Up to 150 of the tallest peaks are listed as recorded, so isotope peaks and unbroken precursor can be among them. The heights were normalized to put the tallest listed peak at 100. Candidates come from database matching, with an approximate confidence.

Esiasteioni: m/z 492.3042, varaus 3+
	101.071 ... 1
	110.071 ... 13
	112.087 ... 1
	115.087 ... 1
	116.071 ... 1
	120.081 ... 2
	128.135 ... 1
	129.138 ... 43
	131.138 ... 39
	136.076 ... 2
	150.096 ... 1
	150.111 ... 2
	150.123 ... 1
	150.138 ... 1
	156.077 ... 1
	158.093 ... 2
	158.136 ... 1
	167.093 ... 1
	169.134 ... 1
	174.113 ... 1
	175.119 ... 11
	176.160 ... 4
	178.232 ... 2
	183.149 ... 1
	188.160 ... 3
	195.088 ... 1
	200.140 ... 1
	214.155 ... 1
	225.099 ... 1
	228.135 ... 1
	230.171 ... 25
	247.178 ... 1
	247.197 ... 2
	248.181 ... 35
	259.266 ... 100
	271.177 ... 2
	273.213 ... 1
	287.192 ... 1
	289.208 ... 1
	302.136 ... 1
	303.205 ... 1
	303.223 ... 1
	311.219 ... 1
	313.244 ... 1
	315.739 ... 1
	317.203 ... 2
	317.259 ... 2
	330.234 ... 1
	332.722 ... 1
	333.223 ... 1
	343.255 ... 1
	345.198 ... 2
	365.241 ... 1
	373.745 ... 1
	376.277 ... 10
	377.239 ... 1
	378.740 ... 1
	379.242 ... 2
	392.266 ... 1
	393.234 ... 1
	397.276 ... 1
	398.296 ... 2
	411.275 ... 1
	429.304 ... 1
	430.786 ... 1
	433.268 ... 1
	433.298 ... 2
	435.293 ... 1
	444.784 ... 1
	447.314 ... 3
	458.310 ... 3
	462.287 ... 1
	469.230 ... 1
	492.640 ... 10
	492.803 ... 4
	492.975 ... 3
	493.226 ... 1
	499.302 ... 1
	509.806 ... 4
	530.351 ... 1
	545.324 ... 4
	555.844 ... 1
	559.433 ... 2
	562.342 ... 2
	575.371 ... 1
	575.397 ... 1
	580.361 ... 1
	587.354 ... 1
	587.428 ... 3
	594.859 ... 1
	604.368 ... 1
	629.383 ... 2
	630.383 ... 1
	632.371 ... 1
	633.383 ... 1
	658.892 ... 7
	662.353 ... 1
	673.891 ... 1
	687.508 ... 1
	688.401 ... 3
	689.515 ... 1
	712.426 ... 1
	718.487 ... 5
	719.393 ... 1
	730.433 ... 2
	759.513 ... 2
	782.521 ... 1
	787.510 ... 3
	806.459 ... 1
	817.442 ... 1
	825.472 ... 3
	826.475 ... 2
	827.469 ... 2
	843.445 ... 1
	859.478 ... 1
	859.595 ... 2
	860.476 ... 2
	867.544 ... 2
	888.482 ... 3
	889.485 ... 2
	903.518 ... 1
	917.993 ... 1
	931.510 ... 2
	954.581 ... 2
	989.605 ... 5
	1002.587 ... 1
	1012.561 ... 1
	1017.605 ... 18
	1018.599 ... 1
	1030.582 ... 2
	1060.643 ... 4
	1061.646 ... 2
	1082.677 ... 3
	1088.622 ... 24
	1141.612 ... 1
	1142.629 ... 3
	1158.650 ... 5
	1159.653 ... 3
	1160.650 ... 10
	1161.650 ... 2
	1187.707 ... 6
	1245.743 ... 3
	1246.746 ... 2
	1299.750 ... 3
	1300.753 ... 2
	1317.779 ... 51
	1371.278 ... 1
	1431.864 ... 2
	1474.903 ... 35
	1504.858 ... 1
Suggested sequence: [+229.1629]-K[+229.1629]AETEAVLR, probability 99%
Modified residues: a TMT 6/10/11-plex tag on the N-terminus and a TMT 6/10/11-plex tag on K1 | Formula: C59[13C]8H117N15[15N]2O19 | Error: -0.9 ppm | Matched intensity: 33% | Bond coverage: 7 of 8 | Organism: Bacillus subtilis | Precursor neutral mass: 1473.891 Da | Order not shown by the fragments: A6-V7
Marked peaks: 112.087 -> imm R-NH3 | 128.135 -> reporter ion | 129.138 -> reporter ion | 131.138 -> reporter ion | 158.093 -> y1-NH3 | 175.119 -> y1 | 230.171 -> intact tag | 271.177 -> y2-NH3 | 444.784 -> b4 2+ | 458.310 -> y4 | 559.433 -> a1 | 587.354 -> y5 | 587.428 -> b1 | 688.401 -> y6 | 759.513 -> a3 | 787.510 -> b3 | 817.442 -> y7 | 888.482 -> y8 | 889.485 -> y8 iso1 | 989.605 -> a5 | 1017.605 -> b5 | 1187.707 -> b7 | 1474.903 -> parent

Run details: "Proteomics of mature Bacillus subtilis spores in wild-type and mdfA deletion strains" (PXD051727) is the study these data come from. The biological material was derived from Bacillus subtilis PY79. Experimental condition: strain: PY79; material: mature spores; extract: high pH reversed-phase peptide fraction; fraction: 7. enzyme=trypsin. Which instrument? Orbitrap Fusion.